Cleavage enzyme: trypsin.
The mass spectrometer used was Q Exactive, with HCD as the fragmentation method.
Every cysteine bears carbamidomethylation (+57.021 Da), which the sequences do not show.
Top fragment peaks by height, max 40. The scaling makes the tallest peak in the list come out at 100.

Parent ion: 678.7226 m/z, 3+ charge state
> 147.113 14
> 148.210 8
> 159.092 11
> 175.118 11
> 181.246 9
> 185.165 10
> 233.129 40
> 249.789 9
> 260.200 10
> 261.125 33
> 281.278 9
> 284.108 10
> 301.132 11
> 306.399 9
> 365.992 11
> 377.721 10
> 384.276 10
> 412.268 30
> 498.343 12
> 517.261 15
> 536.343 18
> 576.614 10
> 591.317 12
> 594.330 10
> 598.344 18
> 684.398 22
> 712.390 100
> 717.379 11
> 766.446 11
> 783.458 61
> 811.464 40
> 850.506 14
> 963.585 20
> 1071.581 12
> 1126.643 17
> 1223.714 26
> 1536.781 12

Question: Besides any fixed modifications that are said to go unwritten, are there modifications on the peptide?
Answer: No, none to report.

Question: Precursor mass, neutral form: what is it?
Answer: Taking the proton mass 1.00728 off the m/z and then multiplying by 3 gives 2033.146 Da.

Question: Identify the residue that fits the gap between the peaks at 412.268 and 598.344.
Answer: Here the gap is 186.076, a match for tryptophan (W) with its residue mass of 186.079.

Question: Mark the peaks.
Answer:
y1 +K 147.11
y2 +I 260.20
y4 +YL 536.34
y7 +SNI 850.51
y8 +I 963.59
y9 +Y 1126.64
y10 +P 1223.71
b4 412.27
b5 +W 598.34
b6 +N 712.39
b7 +V 811.46
b9 +PY 1071.58
a4 384.28
a6 684.40
int(PY-CO) 233.13
int(PY) 261.13
int(WN) 301.13
W immonium 159.09

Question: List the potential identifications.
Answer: RVGVWNVPYISNIYLIK
P(correct): 99%
Could also be: -

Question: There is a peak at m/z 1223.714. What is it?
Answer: The signal at m/z 1223.714 is annotated y10: the last 10 residues (PYISNIYLIK), charge 1+.

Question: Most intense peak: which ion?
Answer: The signal at m/z 712.390 corresponds to b6, namely the first 6 residues (RVGVWN), charge 1+.

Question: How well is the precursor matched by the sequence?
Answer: Against the calculated m/z of 678.7227, the error is -0.1 ppm.